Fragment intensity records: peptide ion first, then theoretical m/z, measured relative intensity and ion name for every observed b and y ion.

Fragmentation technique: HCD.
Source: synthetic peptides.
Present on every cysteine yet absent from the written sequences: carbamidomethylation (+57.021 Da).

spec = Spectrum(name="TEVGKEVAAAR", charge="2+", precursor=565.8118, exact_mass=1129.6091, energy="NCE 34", m_z=np.array([175.1190, 231.0975, 246.1561, 258.1448, 330.1660, 372.2003, 387.1874, 407.7189, 443.2375, 515.2824, 515.2880, 743.3934, 814.4305, 885.4677]), y=np.array([69, 15, 13, 11, 9, 11, 100, 8, 8, 40, 40, 57, 49, 19]), ion=["y1", "b2", "y2", "b5 2+", "b3", "b7 2+", "b4", "b8 2+", "b9 2+", "b5", "y10 2+", "b7", "b8", "b9"])

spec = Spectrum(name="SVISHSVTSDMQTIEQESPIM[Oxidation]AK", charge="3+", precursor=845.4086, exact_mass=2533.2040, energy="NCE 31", m_z=np.array([147.1128, 187.1077, 218.1499, 300.1918, 365.1853, 387.2238, 460.2313, 478.2694, 524.2827, 572.7688, 575.3221, 611.3148, 636.7981, 662.3542, 687.3219, 710.3832, 743.8640, 791.3968, 811.4308, 818.8815, 862.3975, 898.4629, 919.4553, 936.9359, 980.4518, 1013.4898, 1048.4979, 1144.5303, 1159.0380, 1262.6296, 1272.5889, 1373.6366, 1390.6882, 1615.7632]), y=np.array([73, 81, 32, 18, 19, 7, 4, 7, 29, 3, 100, 32, 9, 65, 25, 15, 5, 40, 43, 5, 12, 10, 44, 12, 7, 45, 36, 36, 7, 29, 17, 11, 5, 31]), ion=["y1", "b2", "y2", "b3", "y3", "b4", "y8 2+", "y4", "b5", "b11 2+", "y5", "b6", "b12 2+", "y6", "b13 2+", "b7", "b14 2+", "y7", "b8", "y14 2+", "y15 2+", "b9", "y8", "b17 2+", "b18 2+", "b10", "y9", "b11", "b21 2+", "y11", "b12", "b13", "y12", "b15"])

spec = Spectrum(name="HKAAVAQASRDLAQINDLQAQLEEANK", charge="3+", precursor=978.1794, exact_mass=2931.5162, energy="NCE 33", m_z=np.array([147.1128, 261.1557, 332.1928, 461.2354, 590.2780, 703.3621, 831.4207, 902.4578, 1030.5164, 1143.6005, 1258.6273, 1372.6703, 1485.7544, 1613.8130]), y=np.array([15, 28, 32, 40, 41, 42, 27, 74, 42, 29, 33, 100, 46, 10]), ion=["y1", "y2", "y3", "y4", "y5", "y6", "y7", "y8", "y9", "y10", "y11", "y12", "y13", "y14"])

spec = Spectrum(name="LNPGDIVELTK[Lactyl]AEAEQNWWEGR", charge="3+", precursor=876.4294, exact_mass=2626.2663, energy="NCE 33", m_z=np.array([175.1190, 228.1343, 232.1404, 325.1870, 361.1830, 547.2623, 733.3416, 838.4305, 847.3846, 975.4431, 1104.4857, 1175.5228, 1304.5654, 1375.6025, 1676.7664]), y=np.array([100, 82, 74, 24, 58, 99, 73, 16, 47, 65, 93, 78, 48, 43, 15]), ion=["y1", "b2", "y2", "b3", "y3", "y4", "y5", "b8", "y6", "y7", "y8", "y9", "y10", "y11", "y13"])

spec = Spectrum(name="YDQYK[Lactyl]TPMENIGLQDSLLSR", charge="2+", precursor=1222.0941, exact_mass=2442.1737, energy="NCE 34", m_z=np.array([175.1190, 262.1510, 279.0975, 375.2350, 407.1561, 488.3191, 570.2195, 575.3511, 690.3781, 770.3356, 786.9061, 818.4366, 871.3832, 931.5208, 988.5422, 1101.6262, 1215.6692, 1344.7118, 1475.7522, 1572.8051, 1673.8527, 1873.9688]), y=np.array([13, 7, 6, 5, 32, 2, 8, 30, 6, 4, 2, 10, 3, 6, 33, 8, 17, 7, 5, 100, 24, 6]), ion=["y1", "y2", "b2", "y3", "b3", "y4", "b4", "y5", "y6", "b5", "y14 2+", "y7", "b6", "y8", "y9", "y10", "y11", "y12", "y13", "y14", "y15", "y16"])